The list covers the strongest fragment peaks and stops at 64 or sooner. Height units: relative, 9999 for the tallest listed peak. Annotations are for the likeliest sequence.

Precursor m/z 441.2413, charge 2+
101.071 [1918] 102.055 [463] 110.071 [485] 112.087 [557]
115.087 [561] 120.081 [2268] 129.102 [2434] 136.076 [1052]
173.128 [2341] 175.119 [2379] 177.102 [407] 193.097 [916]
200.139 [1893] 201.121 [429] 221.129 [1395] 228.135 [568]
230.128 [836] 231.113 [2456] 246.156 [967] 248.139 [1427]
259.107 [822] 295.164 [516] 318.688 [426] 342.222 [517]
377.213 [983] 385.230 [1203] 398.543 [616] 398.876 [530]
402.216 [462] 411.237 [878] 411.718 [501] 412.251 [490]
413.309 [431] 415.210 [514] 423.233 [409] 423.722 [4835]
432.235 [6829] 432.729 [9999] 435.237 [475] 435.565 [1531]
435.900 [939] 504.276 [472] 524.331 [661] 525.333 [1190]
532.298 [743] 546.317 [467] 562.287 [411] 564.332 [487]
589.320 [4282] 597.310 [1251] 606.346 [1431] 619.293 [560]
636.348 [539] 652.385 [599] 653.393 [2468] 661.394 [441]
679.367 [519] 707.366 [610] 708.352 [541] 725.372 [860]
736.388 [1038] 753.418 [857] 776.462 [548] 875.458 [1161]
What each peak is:
175.119,y1 +R
246.156,y2 +A
606.346,y5 +GFR
753.418,y6 +F
377.213,y6++
707.366,b6
385.230,y3-NH3
532.298,y4-NH3
589.320,y5-NH3
295.164,y5-NH3++
736.388,y6-NH3
259.107,b2-NH3
619.293,b5-NH3
101.071,a1
248.139,a2
679.367,a6
432.235,precursor-H2O++
432.729,precursor-NH3++
112.087,Imm-R-NH3
120.081,Imm-F
Best hit: QFGFRAR
Estimated confidence: 85%
Lower-ranked matches: anything else (prob. 15%)
Modified residues: none
Formula: C40H60N14O9
Calculated mass: 880.4668 Da
Mass error: +1.4 ppm
Explained intensity: 49%
Bonds covered: 4 of 6
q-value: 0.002
Protein's organism: Akkermansia muciniphila
Observed mass: 880.468 Da
Order not fixed by the main ion series: G3-R5

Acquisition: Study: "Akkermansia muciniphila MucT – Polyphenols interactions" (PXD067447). Biological source: Akkermansia muciniphila ATCC BAA-835. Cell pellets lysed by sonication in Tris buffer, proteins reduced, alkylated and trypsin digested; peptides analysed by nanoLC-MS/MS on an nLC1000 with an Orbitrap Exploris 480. The sample: strain: MucT (ATCC BAA-835); material: cells; medium: basal medium; treatment: vehicle control; time: 21 h. Digestion of the proteins employed trypsin. Setup: Orbitrap Exploris 480, HCD.